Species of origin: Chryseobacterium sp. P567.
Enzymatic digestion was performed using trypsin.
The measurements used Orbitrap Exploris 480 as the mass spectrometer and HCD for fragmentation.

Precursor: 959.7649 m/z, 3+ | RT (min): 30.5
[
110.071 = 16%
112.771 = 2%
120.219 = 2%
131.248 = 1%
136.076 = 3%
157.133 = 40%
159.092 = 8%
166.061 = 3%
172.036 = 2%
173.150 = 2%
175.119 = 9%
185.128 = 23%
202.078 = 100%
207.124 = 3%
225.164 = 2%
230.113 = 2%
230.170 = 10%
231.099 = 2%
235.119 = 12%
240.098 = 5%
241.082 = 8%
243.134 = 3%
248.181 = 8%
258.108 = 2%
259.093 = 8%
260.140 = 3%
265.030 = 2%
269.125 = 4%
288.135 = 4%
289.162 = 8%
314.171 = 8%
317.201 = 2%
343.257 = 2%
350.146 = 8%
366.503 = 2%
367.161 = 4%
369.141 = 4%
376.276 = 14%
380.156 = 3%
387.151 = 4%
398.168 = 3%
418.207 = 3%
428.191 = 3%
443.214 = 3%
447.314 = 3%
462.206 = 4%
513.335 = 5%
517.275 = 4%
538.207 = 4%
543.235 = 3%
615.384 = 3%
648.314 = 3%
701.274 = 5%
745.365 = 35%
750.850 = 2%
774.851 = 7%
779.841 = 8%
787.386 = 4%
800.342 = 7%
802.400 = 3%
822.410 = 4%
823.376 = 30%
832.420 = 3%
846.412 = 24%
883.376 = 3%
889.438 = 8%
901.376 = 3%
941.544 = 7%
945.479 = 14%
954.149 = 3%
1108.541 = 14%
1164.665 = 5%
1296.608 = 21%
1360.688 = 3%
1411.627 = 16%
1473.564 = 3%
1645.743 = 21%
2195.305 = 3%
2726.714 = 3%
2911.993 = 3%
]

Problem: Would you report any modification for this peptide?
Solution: No reportable modification.

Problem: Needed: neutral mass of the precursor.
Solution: Result 2876.273 Da; calc: (m/z − 1.00728) × 3.

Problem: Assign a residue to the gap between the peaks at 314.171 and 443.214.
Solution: A residue mass of 129.043, that of glutamate (E), matches the observed gap of 129.043.

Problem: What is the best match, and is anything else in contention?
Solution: ALEEQGTWTTDPHDGMYVTPMVENR 99%

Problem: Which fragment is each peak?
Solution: 110.071 is H immonium, 136.076 is Y immonium, 157.133 is a2, 159.092 is W immonium, 175.119 is y1, 185.128 is b2, 207.124 is internal PH-28, 230.113 is internal EQ-28, 231.099 is internal EE-28, 235.119 is internal PH, 240.098 is internal EQ-18, 241.082 is internal EE-18, 243.134 is internal LE, 258.108 is internal EQ, 259.093 is internal EE, 260.140 is internal TW-28, 288.135 is internal TW, 289.162 is y2, 314.171 is b3, 350.146 is internal DPH, 369.141 is internal EEQ-18, 387.151 is internal EEQ, 418.207 is y3, 443.214 is b4, 517.275 is y4, 538.207 is internal PHDGM, 648.314 is y5, 701.274 is internal PHDGMY, 745.365 is y6, 774.851 is y13^2, 823.376 is y14^2, 846.412 is y7, 945.479 is y8, 1108.541 is y9, 1296.608 is y11, 1411.627 is y12, 1645.743 is y14